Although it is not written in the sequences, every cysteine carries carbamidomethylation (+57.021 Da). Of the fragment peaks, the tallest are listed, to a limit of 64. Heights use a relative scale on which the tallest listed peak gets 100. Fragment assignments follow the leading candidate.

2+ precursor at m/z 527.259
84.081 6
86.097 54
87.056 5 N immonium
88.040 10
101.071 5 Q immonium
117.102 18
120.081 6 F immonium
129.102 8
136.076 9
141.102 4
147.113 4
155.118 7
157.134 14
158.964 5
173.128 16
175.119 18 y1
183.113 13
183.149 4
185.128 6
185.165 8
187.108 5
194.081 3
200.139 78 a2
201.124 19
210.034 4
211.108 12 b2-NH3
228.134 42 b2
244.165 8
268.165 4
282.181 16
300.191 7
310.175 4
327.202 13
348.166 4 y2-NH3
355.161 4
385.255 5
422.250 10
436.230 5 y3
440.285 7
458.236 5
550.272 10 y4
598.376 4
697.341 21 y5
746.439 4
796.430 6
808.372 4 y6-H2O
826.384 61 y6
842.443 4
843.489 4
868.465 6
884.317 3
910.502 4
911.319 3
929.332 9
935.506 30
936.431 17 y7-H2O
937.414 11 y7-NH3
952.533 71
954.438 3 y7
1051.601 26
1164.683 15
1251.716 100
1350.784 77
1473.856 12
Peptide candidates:
1. VQEFNAW[Trp->Kynurenin]R - highly likely, 90%
Mods: oxidation to kynurenine on W7
Molecular formula: C47H68N14O14
Theoretical neutral mass: 1052.5039 Da
Matched intensity: 31%
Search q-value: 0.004
Source protein: Pentapeptide repeat protein (NVIE_002630, A0A060HCK2)
Position in protein: 44-51
Order not shown by the fragments: A6-W7

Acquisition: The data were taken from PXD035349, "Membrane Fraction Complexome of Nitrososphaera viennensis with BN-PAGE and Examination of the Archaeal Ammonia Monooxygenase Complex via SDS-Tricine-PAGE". The analysed material came from Nitrososphaera viennensis EN76. Experimental condition: strain: EN76; material: membrane fraction; medium: freshwater medium with ammonium chloride and pyruvate; setting: continuous bioreactor culture; extract: n-dodecyl-beta-D-maltoside solubilised membrane proteins, gel bands. Proteolysis: trypsin. The instrument in this experiment was Q Exactive HF. Fragment m/z values are singly charged equivalents where a charge could be assigned, and as recorded otherwise.